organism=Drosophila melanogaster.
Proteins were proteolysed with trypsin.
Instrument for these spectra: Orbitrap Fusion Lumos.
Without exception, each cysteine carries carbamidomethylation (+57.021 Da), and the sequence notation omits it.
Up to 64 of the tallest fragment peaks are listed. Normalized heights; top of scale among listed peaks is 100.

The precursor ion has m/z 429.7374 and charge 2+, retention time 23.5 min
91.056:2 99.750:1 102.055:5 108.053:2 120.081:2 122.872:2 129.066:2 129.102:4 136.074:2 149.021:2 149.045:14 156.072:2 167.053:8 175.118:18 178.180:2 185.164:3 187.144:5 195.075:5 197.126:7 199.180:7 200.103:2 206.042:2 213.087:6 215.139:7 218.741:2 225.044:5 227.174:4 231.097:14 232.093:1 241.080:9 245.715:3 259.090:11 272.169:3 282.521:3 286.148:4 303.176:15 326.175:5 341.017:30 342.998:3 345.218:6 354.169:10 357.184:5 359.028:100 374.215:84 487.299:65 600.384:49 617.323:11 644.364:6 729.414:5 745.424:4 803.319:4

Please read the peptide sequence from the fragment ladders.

Precursor (2+) at m/z 429.7374: neutral mass 857.460 Da.

The y-ion series, read from the C-terminus, with a start of 19.018 (water plus a proton):
y1 175.118: +156.100 = R
y2 303.176: +128.058 = Q
y3 374.215: +71.039 = A
y4 487.299: +113.084 = L/I
y5 600.384: +113.085 = L/I
y6 729.414: +129.030 = E
Spacing between the final y ion and MH+: 129.05 = E

EELLAQR, calculated mass 857.461 Da, is the peptide that was matched. Note that the steps do not separate L from I.

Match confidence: high
Explained peaks: 175.118 y(1); 303.176 y(2); 374.215 y(3); 487.299 y(4); 600.384 y(5); 729.414 y(6); 259.090 b(2); 286.148 y(2)-NH3; 357.184 y(3)-NH3; 241.080 b(2)-H2O; 354.169 b(3)-H2O; 102.055 a(1); 231.097 a(2); 199.180 int LL-CO; 200.103 int AQ; 227.174 int LL